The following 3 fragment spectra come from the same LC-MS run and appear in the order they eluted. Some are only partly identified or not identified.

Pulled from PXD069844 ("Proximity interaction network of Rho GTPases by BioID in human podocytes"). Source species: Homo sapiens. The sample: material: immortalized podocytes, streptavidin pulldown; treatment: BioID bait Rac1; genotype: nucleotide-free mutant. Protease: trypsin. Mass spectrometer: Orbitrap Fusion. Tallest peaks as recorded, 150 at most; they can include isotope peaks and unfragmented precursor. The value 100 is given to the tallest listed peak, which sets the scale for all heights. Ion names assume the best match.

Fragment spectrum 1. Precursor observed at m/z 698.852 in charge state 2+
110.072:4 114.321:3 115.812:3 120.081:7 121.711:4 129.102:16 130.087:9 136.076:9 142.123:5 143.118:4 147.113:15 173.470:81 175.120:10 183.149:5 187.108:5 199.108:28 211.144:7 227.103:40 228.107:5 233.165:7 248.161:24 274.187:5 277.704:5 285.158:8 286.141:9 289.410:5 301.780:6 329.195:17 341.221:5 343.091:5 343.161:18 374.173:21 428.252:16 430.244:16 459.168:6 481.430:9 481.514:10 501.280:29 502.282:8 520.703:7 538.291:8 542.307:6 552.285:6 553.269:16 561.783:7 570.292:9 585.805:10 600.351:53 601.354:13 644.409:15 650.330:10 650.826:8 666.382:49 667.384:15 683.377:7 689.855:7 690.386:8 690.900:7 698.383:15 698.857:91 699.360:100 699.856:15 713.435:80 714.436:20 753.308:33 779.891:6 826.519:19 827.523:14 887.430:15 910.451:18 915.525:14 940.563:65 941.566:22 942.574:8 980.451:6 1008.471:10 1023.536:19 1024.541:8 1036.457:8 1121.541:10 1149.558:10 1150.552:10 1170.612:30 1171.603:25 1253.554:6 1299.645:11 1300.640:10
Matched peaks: imm. F = 120.081, y1-H2O = 129.102, y1-NH3 = 130.087, y1 = 147.113, a2 = 199.108, b2 = 227.103, b2 isotope = 228.107, y2 = 248.161, b3 = 374.173, y10^2 = 585.805, y6 = 644.409, y11^2 = 650.330, y11^2 isotope = 650.826, parent-H2O^2 = 689.855, parent^2 = 698.857, parent^2 isotope = 699.360, parent^2 2nd isotope = 699.856, b6 = 753.308, y8 = 910.451, a9 = 1008.471, y9 = 1023.536, y9 isotope = 1024.541, b9 = 1036.457, b10 = 1149.558, b10 isotope = 1150.552, y10 = 1170.612, y11 = 1299.645, y11 isotope = 1300.640
Peptide: PEFLEDPSVLTK + a sodium ion in place of a proton (+21.982 Da) (site open)
Certainty: probable, 90%
Other possibilities: none close

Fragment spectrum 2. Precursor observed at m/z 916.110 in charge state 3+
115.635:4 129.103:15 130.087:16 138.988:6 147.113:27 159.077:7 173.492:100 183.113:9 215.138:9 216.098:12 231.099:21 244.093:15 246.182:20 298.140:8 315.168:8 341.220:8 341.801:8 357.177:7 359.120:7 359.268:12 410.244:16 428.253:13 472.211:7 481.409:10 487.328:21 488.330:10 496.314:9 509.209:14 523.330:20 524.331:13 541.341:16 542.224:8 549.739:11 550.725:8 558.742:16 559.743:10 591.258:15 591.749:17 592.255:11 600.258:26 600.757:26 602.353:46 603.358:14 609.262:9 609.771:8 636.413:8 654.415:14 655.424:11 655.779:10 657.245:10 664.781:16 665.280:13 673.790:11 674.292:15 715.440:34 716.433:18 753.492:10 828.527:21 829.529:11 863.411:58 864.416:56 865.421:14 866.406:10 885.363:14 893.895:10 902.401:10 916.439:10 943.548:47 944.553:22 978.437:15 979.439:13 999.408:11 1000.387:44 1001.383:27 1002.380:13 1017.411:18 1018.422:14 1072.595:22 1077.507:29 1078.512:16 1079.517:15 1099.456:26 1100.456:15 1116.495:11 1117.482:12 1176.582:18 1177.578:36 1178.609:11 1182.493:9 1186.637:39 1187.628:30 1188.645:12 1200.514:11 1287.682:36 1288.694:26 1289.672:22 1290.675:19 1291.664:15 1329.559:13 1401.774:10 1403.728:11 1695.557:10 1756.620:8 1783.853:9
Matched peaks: y1-H2O = 129.103, y1-NH3 = 130.087, y1 = 147.113, int(TN) = 216.098, int(TE) = 231.099, int(NE) = 244.093, y2 = 246.182, int(QLV) = 341.220, int(LDQ) = 357.177, int(NED) = 359.120, y3 = 359.268, y4 = 487.328, y4 isotope = 488.330, b8^2 = 509.209, b9-H2O^2 = 549.739, b9^2 = 558.742, b10-H2O^2 = 600.258, b10-H2O^2 isotope = 600.757, y5 = 602.353, y5 isotope = 603.358, b10^2 = 609.262, b5-NH3 = 657.245, b11-H2O^2 = 664.781, b11-H2O^2 isotope = 665.280, b11^2 = 673.790, b11^2 isotope = 674.292, y6 = 715.440, y7 = 828.527, y7 isotope = 829.529, b7-NH3 = 885.363, b15-NH3^2 = 893.895, b15^2 = 902.401, y8 = 943.548, y8 isotope = 944.553, b8-H2O = 999.408, b8-NH3 = 1000.387, b8-NH3 isotope = 1001.383, b8-NH3 2nd isotope = 1002.380, b8 = 1017.411, b8 isotope = 1018.422, y9 = 1072.595, b9-NH3 = 1099.456, b9-NH3 isotope = 1100.456, b9 = 1116.495, y20-H2O^2 = 1178.609, y10 = 1186.637, b10-NH3 = 1200.514, y11 = 1287.682, y11 isotope = 1288.694, b11-NH3 = 1329.559
Peptide: QEDK[+58.0055]DDLDVTELTNEDLLDQLVK
Certainty: favoured, 65%
Other possibilities: none close

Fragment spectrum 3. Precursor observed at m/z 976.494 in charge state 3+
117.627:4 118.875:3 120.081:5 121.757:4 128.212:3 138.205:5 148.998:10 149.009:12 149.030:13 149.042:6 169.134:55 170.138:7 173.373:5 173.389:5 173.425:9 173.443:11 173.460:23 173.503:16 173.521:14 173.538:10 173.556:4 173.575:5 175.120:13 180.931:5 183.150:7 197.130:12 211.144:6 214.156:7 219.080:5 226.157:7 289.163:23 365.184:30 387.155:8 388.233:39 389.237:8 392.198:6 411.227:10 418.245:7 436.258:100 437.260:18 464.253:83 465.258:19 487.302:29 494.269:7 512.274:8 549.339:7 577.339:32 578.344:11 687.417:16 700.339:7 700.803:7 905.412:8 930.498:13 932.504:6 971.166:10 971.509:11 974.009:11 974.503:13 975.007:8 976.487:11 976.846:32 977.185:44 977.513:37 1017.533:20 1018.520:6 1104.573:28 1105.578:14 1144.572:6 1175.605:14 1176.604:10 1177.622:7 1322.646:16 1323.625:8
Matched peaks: int(PV-CO) = 169.134, int(PV-CO) isotope = 170.138, y1 = 175.120, int(PI-CO) = 183.150, int(PV) = 197.130, int(PI) = 211.144, int(M[+15.9949]A) = 219.080, y2 = 289.163, b4 = 365.184, y3 = 388.233, y3 isotope = 389.237, int(PIAE) = 411.227, a5 = 436.258, a5 isotope = 437.260, b5 = 464.253, b5 isotope = 465.258, y4 = 487.302, int(PIAET) = 512.274, a6 = 549.339, b6 = 577.339, b6 isotope = 578.344, y6 = 687.417, y8 = 930.498, y18^2 = 974.009, y18^2 isotope = 974.503, y18^2 2nd isotope = 975.007, y9 = 1017.533, y10 = 1104.573, y10 isotope = 1105.578, y11 = 1175.605, y11 isotope = 1176.604, y12 = 1322.646
Peptide: ID[-18.0106]GPVISESTPIAETIM[+15.9949]ASSNESLVVNR
Certainty: favoured, 80%
Other possibilities: none close